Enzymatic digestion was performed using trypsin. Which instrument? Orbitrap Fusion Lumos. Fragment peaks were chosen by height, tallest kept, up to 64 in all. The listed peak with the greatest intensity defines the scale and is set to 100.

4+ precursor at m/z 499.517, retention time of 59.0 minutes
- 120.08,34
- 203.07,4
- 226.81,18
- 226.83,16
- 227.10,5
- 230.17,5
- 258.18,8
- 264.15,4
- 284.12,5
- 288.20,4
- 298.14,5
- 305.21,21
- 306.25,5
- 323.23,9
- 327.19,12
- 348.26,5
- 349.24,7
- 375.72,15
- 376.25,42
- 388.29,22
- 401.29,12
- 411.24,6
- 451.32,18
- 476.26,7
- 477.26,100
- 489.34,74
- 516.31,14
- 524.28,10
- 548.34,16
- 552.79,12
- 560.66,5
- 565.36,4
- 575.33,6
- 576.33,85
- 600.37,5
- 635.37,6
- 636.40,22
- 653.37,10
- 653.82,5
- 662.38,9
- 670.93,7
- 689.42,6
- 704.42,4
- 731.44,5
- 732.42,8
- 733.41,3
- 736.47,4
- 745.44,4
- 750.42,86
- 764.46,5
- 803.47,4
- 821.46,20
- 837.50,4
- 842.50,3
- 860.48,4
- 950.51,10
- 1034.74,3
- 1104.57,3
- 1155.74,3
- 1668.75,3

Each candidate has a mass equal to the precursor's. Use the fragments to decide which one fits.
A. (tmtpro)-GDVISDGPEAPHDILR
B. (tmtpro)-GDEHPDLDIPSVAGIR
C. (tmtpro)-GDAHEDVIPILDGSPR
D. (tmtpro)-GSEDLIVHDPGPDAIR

Option A.

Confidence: confident, 99%
Ions assigned: 288.20 = y(2)+ | 401.29 = y(3)+ | 516.31 = y(4)+ | 653.37 = y(5)+ | 327.19 = y(5)++ | 750.42 = y(6)+ | 375.72 = y(6)++ | 821.46 = y(7)+ | 411.24 = y(7)++ | 950.51 = y(8)+ | 524.28 = y(9)++ | 1104.57 = y(10)+ | 552.79 = y(10)++ | 653.82 = y(12)++ | 477.26 = b(2)+ | 576.33 = b(3)+ | 689.42 = b(4)+ | 635.37 = y(5)-H2O+ | 732.42 = y(6)-H2O+ | 548.34 = a(3)+ | 203.07 = internal SD | 227.10 = internal PE | 284.12 = internal GPE | 298.14 = internal PEA | 305.21 = whole tag